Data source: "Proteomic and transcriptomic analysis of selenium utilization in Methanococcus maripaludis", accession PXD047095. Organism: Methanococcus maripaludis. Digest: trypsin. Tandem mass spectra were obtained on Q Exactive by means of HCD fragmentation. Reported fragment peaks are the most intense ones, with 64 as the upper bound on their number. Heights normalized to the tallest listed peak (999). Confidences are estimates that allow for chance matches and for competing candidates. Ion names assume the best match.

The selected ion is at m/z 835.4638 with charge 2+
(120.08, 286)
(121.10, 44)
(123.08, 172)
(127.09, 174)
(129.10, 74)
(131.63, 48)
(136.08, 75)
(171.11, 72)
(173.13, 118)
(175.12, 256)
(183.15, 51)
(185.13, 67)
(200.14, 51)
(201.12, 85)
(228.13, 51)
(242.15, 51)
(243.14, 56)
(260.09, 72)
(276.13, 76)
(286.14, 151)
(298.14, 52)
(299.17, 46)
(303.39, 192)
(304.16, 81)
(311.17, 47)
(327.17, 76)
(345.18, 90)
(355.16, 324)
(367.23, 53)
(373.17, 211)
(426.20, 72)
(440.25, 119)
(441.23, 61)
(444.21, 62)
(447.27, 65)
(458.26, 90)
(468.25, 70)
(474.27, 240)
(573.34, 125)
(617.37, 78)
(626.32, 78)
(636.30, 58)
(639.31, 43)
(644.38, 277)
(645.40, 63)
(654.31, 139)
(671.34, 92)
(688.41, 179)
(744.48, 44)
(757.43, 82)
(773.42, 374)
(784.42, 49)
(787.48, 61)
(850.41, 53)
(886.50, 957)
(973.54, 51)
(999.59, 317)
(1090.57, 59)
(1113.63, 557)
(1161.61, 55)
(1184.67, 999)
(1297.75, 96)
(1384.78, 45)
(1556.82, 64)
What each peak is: 175.12 = y1 +R, 304.16 = y2 +E, 474.27 = y4 +GL, 573.34 = y5 +V, 644.38 = y6 +A, 773.42 = y7 +E, 886.50 = y8 +L, 999.59 = y9 +I, 1113.63 = y10 +N, 1184.67 = y11 +A, 1297.75 = y12 +I, 1384.78 = y13 +S, 1556.82 = y15 +GD, 171.11 = b2 +IG, 286.14 = b3 +D, 373.17 = b4 +S, 671.34 = b7 +IAN, 784.42 = b8 +I, 355.16 = b4-H2O, 468.25 = b5-H2O, 654.31 = b7-NH3, 345.18 = a4, 173.13 = int(SI-CO), 185.13 = int(IA), 200.14 = int(NI-CO), 201.12 = int(SI), 228.13 = int(NI), 243.14 = int(LE), 260.09 = int(GDS), 299.17 = int(IAN)
Peptide call: IGDSIANILEAVGLER - confident, 99%
Modified residues: none; Chemical formula: C72H124N20O25; Calculated mass: 1668.9046 Da; Explained intensity: 68%; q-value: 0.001; Protein: UPF0210 protein MMP1427 (MMP1427, Q6LXC5); Protein positions: 288-303; Protein's organism: Methanococcus maripaludis; Cleavage: one end was not made by the enzyme; Residues whose order the peaks leave open: G13-L14